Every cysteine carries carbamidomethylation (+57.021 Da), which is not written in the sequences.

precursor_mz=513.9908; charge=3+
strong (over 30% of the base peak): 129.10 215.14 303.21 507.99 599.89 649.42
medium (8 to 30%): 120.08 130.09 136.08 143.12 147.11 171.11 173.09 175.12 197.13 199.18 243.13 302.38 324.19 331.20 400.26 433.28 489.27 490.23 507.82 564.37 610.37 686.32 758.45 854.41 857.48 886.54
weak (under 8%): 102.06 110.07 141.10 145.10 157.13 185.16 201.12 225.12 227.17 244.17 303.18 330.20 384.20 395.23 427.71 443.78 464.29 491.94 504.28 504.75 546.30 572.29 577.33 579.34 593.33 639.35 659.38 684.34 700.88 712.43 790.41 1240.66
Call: ELVAIKKVLQDKR
ID confidence: firm
Monoisotopic mass: 1538.9508 Da
Mass error: -0.2 ppm
Matched intensity: 59%
Observed mass: 1538.951 Da
Residues the ladder does not order: E1-L2, Q10-D11
Peaks accounted for: 102.06 a1 | 143.12 internal VA-CO | 171.11 internal VA | 175.12 y1 | 215.14 a2 | 225.12 b2-H2O | 243.13 b2 | 303.21 y2 | 324.19 b3-H2O | 330.20 y5++ | 395.23 b4-H2O | 400.26 y10+++ | 433.28 y11+++ | 443.78 y7++ | 507.82 y8++ | 507.99 prec-H2O+++ | 546.30 y4 | 564.37 y9++ | 599.89 y10++ | 610.37 b11-H2O++ | 649.42 y11++ | 659.38 y5 | 758.45 y6 | 886.54 y7

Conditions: Sample origin: Homo sapiens. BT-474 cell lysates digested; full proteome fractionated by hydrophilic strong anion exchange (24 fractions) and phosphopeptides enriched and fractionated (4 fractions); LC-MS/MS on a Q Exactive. The sample: material: cultured breast cancer cells. Acquired with HCD fragmentation.